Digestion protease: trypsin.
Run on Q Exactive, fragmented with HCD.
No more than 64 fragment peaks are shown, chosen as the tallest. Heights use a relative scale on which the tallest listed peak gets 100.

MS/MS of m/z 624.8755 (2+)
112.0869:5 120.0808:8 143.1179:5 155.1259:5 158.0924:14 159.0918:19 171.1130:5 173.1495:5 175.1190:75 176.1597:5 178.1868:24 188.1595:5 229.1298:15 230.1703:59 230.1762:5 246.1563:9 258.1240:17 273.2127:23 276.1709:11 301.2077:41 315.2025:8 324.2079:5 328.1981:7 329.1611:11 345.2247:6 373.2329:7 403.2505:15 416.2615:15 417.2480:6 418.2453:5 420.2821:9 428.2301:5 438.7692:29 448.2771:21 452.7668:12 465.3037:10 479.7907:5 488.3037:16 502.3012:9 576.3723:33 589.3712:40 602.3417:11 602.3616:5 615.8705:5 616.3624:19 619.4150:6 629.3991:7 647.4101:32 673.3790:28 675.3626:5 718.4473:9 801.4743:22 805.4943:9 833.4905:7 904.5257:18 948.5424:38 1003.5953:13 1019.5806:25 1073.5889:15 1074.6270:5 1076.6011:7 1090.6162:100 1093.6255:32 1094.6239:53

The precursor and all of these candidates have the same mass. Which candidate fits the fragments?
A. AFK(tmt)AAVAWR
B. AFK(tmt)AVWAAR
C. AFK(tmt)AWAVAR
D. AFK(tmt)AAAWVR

C. Matches among the b and y ions: 8 for A, 10 for B, 16 for C and 8 for D.

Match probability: 99%
Ions assigned: R-NH3 immonium at 112.0869; F immonium at 120.0808; y1-NH3 at 158.0924; W immonium at 159.0918; y1 at 175.1190; y2-NH3 at 229.1298; whole tag at 230.1703; y2 at 246.1563; b4-H2O++ at 315.2025; b4++ at 324.2079; y3-NH3 at 328.1981; int. AWA at 329.1611; y3 at 345.2247; y4 at 416.2615; b5++ at 417.2480; int. AWAV at 428.2301; b6++ at 452.7668; b7++ at 502.3012; b3 at 576.3723; y5 at 602.3417; parent-H2O++ at 615.8705; parent-NH3++ at 616.3624; a4 at 619.4150; b4-H2O at 629.3991; b4 at 647.4101; y6 at 673.3790; a5 at 805.4943; b5 at 833.4905; b6 at 904.5257; b7 at 1003.5953; b8 at 1074.6270